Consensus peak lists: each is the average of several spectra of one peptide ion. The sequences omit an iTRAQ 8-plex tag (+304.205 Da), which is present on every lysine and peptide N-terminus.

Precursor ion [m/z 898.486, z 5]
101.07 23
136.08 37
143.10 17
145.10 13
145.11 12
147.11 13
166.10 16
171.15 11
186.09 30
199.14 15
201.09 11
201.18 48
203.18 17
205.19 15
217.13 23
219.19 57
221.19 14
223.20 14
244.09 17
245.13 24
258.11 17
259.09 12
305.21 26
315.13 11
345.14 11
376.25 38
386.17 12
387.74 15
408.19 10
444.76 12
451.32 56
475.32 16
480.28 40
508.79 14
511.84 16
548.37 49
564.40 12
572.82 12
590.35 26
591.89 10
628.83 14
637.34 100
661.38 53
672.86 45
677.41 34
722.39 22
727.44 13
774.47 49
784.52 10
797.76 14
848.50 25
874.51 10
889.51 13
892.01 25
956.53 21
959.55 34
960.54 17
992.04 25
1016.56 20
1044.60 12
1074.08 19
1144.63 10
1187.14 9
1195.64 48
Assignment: AVDAINAGQEAVVVLDQTPFYAESGGQVGDKGELK 0.99
Mods: only the fixed ones | Intensity explained: 43% | Backbone bonds with an ion: 17 of 34 | From protein: Alanine--tRNA ligase (alaS, P00957) | Taxon: Escherichia coli
Annotation:
101.07 23 Imm-Q
136.08 37 Imm-Y
143.10 17 ?
145.10 13 ?
145.11 12 ?
147.11 13 ?
166.10 16 ?
171.15 11 ?
186.09 30 ?
199.14 15 ?
201.09 11 ?
201.18 48 ?
203.18 17 ?
205.19 15 ?
217.13 23 ?
219.19 57 ?
221.19 14 ?
223.20 14 ?
244.09 17 ?
245.13 24 ?
258.11 17 ?
259.09 12 ?
305.21 26 intact tag
315.13 11 int(GQE)
345.14 11 int(DQT)
376.25 38 b1
386.17 12 int(AGQE)
387.74 15 ?
408.19 10 int(PFY)
444.76 12 ?
451.32 56 y1
475.32 16 b2
480.28 40 ?
508.79 14 ?
511.84 16 ?
548.37 49 ?
564.40 12 y2
572.82 12 ?
590.35 26 b3
591.89 10 y5^2
628.83 14 ?
637.34 100 ?
661.38 53 b4
672.86 45 ?
677.41 34 ?
722.39 22 ?
727.44 13 y8^2
774.47 49 b5
784.52 10 ?
797.76 14 ?
848.50 25 y11^2
874.51 10 ?
889.51 13 ?
892.01 25 y12^2
956.53 21 y13^2
959.55 34 b7
960.54 17 b7 M+1
992.04 25 y14^2
1016.56 20 b8
1044.60 12 ?
1074.08 19 ?
1144.63 10 b9
1187.14 9 y17-NH3^2
1195.64 48 y17^2

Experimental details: Taxonomy: Escherichia coli. Fragmentation type: HCD.